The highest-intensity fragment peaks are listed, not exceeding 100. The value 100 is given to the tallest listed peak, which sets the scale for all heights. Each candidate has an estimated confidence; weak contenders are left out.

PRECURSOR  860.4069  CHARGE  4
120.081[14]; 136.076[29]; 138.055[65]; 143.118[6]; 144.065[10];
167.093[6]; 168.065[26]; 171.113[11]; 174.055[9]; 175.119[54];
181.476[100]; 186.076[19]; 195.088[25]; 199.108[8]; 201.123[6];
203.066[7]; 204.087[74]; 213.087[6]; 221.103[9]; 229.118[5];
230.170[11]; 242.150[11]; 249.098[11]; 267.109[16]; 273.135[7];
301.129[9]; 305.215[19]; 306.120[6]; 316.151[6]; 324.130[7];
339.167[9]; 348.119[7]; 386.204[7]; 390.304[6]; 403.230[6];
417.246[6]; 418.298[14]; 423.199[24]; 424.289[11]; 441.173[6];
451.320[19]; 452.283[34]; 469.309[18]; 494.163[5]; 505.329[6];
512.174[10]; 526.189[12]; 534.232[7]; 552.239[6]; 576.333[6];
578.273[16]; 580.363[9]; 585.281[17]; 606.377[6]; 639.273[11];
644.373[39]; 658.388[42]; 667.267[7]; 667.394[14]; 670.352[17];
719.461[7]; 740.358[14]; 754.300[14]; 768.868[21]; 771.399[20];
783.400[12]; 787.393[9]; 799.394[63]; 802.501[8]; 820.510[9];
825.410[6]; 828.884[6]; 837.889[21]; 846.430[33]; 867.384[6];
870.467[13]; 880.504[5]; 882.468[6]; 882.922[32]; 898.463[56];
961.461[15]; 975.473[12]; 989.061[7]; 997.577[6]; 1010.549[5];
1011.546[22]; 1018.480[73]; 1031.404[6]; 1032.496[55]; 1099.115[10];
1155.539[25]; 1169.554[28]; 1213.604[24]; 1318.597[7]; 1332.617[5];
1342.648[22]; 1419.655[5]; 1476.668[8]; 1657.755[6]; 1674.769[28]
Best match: [TMTpro]-FW[Dioxidation]EVISDEHGIDPTGTYHGDSDLQLDR (90%)
PTMs: a TMTpro tag on the N-terminus and dioxidation on W2 | Molecular formula: C144[13C]7H221N37[15N]2O53 | Calculated monoisotopic mass: 3437.5972 Da | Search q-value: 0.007 | Source protein: Tubulin beta chain (TUBB, P07437) | Position in protein: 20-46 | Protein's organism: Homo sapiens | Precursor neutral mass: 3437.598 Da
Matched peaks: 1018.480 y9, 799.394 b3, 898.463 b4, 175.119 y1, 644.373 y5, 452.283 b1, 846.430 y7, 882.922 b12++, 136.076 imm Y, 1674.769 y15, 1155.539 y10, 195.088 int(HG), 1213.604 b7, 423.199 int(HGID), 1011.546 b5, 1342.648 b8, 768.868 b10++, 837.889 y15++, 771.399 a3, 305.215 cleaved tag, 670.352 b2, 578.273 y10++, 267.109 int(EH), 961.461 y8, 740.358 b9++, 120.081 imm F, 870.467 a4, 249.098 int(EH-H2O), 171.113 int(GI), 424.289 a1, 242.150 int(LQ), 301.129 int(YH), 199.108 int(PT), 1476.668 y13, 324.130 int(EHG), 386.204 y3-NH3, 348.119 int(W[Dioxidation]E), 203.066 int(SD), 273.135 int(YH-CO), 1318.597 y11, 306.120 int(EHG-H2O), 403.230 y3, 825.410 b11++, 1657.755 y15-NH3, 143.118 int(GI-CO), 167.093 int(HG-CO), 201.123 int(IS), 828.884 y15-H2O++, 316.151 int(ISD), 213.087 int(DP), 229.118 int(EV), 1419.655 y12

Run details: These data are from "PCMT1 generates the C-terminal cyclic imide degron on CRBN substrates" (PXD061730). Organisms in this study: Homo sapiens and Mus musculus. Recorded for this sample: run type: fraction series; material: hippocampus; tmt channels: wild type and Crbn knockout mice (4 each); fraction: 4. Digestion of the proteins employed trypsin. The instrument in this experiment was Orbitrap Eclipse; ions were fragmented by HCD.